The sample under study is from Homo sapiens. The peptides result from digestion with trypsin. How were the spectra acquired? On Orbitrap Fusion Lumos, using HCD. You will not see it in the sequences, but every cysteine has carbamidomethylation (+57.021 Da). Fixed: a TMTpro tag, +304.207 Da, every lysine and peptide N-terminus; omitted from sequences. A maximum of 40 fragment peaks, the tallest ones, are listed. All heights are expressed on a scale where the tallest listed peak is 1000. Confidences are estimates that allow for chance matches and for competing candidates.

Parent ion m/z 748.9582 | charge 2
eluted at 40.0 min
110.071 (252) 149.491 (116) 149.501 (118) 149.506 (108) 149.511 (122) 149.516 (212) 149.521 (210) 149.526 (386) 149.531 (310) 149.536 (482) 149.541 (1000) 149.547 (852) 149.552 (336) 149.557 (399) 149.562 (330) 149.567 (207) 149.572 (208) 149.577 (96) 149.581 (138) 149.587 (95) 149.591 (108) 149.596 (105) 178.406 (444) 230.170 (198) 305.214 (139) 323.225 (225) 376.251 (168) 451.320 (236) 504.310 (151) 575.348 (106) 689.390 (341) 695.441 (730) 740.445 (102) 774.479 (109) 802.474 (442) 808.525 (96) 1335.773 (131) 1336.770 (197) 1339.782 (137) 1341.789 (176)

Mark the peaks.
695.441 = y3, 802.474 = b5, 689.390 = b4, 451.320 = y1, 376.251 = b1, 504.310 = b2, 305.214 = cleaved tag, 774.479 = a5, 575.348 = b3, 740.445 = precursor-NH3++, 808.525 = y4

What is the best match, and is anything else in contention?
AQANLPFK
Chance of being right: 0.99

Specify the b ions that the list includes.
b1, b2, b3, b4 and b5.

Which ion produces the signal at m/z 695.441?
Identity of m/z 695.441: y3 - the last 3 residues (PFK), charge 1+.

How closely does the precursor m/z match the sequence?
The calculated m/z comes out at 748.9577, for an error of +0.7 ppm.

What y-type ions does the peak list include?
y1, y3 and y4.